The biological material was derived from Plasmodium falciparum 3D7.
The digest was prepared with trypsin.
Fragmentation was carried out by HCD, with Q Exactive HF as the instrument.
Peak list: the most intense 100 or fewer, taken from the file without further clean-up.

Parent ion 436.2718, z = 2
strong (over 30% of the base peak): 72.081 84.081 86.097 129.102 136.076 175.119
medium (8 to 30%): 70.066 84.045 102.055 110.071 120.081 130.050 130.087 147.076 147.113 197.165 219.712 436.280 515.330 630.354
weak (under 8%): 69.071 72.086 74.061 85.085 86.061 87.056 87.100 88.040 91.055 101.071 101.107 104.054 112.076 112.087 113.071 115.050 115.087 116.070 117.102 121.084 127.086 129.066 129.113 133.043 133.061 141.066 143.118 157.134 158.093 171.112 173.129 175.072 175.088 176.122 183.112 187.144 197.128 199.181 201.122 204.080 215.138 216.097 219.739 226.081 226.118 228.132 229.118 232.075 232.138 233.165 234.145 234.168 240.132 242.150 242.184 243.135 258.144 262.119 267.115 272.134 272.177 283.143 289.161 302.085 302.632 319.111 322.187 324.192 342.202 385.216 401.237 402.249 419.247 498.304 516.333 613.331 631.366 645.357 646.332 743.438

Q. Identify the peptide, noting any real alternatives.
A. KIDLLNR
Assignment confidence: almost certain

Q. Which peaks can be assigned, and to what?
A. 84.08 is Imm-K-NH3; 85.09 is Imm-K-NH3 isotope; 86.10 is Imm-L/I; 87.06 is Imm-N; 87.10 is Imm-L/I isotope; 88.04 is Imm-D; 101.11 is a1; 112.09 is Imm-R-NH3; 129.11 is Imm-R; 158.09 is y1-NH3; 175.12 is y1; 176.12 is y1 isotope; 242.18 is b2; 272.13 is y2-NH3; 289.16 is y2; 342.20 is int. IDL; 385.22 is y3-NH3; 402.25 is y3; 498.30 is y4-NH3; 515.33 is y4; 516.33 is y4 isotope; 613.33 is y5-NH3; 630.35 is y5; 743.44 is y6

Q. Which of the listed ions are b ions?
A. b2.

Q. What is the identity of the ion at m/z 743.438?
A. The peak at m/z 743.438 is y6: the last 6 residues (IDLLNR), charge 1+.